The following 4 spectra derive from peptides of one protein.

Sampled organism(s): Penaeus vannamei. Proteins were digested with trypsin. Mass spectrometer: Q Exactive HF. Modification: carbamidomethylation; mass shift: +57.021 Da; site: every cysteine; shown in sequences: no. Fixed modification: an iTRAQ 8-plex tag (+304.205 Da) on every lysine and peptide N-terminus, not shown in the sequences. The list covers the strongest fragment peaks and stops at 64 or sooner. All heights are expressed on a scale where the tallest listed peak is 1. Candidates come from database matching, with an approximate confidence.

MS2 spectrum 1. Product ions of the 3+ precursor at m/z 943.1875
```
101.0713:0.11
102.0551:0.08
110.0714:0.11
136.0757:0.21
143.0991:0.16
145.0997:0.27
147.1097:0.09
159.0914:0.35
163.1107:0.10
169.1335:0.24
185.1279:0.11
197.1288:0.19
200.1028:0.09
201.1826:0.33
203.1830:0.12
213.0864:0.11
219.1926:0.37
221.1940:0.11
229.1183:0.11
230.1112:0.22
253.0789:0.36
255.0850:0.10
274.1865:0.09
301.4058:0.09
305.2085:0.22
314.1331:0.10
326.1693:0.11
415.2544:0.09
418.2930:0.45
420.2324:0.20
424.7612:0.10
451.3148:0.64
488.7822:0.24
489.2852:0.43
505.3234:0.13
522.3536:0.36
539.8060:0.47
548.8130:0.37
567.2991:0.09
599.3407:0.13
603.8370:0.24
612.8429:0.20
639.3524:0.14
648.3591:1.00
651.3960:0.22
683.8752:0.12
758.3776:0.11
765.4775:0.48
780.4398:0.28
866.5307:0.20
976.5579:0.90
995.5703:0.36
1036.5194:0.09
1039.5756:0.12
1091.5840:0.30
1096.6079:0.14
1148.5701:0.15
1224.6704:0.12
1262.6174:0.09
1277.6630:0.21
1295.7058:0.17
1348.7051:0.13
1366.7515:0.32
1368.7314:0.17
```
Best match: LSFLTETQAAIAWDPVEEAK (prob. 99%)
Assigned peaks:
- y6, 976.5579
- y1, 451.3148
- b4, 765.4775
- b1, 418.2930
- y2, 522.3536
- b6, 995.5703
- immonium W, 159.0914
- b10, 1366.7515
- y7, 1091.5840
- y4, 780.4398
- int PV-CO, 169.1335
- y6^2+, 488.7822
- int TQ, 230.1112
- y3, 651.3960
- y8, 1277.6630
- b5, 866.5307
- int PV, 197.1288
- b9, 1295.7058
- b7, 1096.6079
- y9, 1348.7051
- b2, 505.3234
- b8, 1224.6704
- int PVE, 326.1693
- int AI, 185.1279
- int DP, 213.0864
- int VE, 229.1183
- immonium Q, 101.0713
- int QA, 200.1028
- immonium E, 102.0551

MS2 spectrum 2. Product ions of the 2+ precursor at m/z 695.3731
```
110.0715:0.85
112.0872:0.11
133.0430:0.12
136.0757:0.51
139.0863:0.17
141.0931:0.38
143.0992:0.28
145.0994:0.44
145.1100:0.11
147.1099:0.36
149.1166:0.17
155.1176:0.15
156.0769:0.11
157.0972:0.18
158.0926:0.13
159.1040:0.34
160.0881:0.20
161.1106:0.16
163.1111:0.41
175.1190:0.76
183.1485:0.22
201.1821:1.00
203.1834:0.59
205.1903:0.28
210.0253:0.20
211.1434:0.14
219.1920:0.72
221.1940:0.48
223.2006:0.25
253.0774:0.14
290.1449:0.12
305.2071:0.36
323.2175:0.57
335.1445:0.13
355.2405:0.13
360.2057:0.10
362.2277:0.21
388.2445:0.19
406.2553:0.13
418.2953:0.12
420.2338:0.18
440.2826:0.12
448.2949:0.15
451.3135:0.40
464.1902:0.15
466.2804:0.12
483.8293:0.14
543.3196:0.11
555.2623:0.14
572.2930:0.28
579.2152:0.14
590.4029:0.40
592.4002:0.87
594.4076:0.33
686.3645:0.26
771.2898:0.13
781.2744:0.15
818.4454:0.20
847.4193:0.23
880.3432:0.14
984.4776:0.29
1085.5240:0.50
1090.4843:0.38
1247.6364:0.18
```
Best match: THFQPWNR (prob. 95%)
Assigned peaks:
- immonium H, 110.0715
- y1, 175.1190
- y7, 984.4776
- y4, 572.2930
- prec-H2O^2+, 686.3645
- y6, 847.4193
- b4, 818.4454
- y4-NH3, 555.2623
- b1, 406.2553
- y1-NH3, 158.0926
- immonium R-NH3, 112.0872
- b2, 543.3196

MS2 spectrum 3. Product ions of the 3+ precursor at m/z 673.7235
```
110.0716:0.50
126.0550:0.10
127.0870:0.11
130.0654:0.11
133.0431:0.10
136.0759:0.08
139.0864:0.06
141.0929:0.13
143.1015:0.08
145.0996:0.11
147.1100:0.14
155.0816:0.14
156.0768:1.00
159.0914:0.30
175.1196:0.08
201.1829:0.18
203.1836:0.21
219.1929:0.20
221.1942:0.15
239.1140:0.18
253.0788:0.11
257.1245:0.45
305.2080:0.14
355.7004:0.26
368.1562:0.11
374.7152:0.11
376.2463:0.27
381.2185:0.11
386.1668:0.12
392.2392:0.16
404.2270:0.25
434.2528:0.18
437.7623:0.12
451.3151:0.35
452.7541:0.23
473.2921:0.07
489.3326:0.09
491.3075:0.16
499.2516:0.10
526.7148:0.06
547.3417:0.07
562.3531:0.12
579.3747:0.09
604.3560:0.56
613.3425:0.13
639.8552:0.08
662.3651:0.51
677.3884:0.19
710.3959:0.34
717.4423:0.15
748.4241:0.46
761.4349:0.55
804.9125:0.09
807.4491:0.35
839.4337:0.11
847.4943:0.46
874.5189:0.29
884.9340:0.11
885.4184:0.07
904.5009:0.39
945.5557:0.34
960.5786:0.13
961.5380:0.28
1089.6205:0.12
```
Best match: EIDVLALGPPPPQNVR (prob. 99%)
Assigned peaks:
- b4, 761.4349
- b3, 662.3651
- y8, 904.5009
- y7, 807.4491
- y6, 710.3959
- b6, 945.5557
- b5, 874.5189
- y6^2+, 355.7004
- y7^2+, 404.2270
- y8^2+, 452.7541
- b1, 434.2528
- y5, 613.3425
- y1, 175.1196
- b2, 547.3417

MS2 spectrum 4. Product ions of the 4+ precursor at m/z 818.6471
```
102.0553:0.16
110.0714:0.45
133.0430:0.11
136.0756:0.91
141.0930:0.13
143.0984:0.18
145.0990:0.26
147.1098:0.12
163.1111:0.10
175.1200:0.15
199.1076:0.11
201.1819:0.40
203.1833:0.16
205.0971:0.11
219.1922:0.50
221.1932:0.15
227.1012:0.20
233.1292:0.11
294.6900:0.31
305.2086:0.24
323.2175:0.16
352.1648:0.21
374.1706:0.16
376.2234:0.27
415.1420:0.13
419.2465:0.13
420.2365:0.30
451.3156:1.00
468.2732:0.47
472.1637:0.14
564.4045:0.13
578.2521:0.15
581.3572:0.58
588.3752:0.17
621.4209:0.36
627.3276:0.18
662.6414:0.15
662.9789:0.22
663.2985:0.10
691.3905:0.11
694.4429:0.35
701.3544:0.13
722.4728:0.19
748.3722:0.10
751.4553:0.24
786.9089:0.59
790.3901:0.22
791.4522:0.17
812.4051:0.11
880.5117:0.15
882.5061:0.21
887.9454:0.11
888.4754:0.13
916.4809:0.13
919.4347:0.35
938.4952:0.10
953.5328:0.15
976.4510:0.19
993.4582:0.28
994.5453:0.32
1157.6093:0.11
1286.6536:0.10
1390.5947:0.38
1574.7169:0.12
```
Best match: YLIGEGGYEPYDDHLDYTDYHK (prob. 99%)
Assigned peaks:
- y1, 451.3156
- immonium Y, 136.0756
- b2, 581.3572
- b1, 468.2732
- immonium H, 110.0714
- b3, 694.4429
- b7, 994.5453
- y2^2+, 294.6900
- y13^2+, 993.4582
- y3^2+, 376.2234
- cleaved tag, 305.2086
- b4, 751.4553
- y13^3+ M+1, 662.9789
- int EP, 227.1012
- y2, 588.3752
- immonium E, 102.0553
- y13^3+, 662.6414
- b5, 880.5117
- int EP-CO, 199.1076
- b8, 1157.6093
- b9, 1286.6536
- y9^2+, 748.3722

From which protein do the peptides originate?
protein-tyrosine-phosphatase (C7M84_002575, A0A423TQH5).

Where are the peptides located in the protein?
EIDVLALGPPPPQNVR (451-466), LSFLTETQAAIAWDPVEEAK (467-486), THFQPWNR (912-919), YLIGEGGYEPYDDHLDYTDYHK (956-977).

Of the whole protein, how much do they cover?
6% (66 of 1048 residues).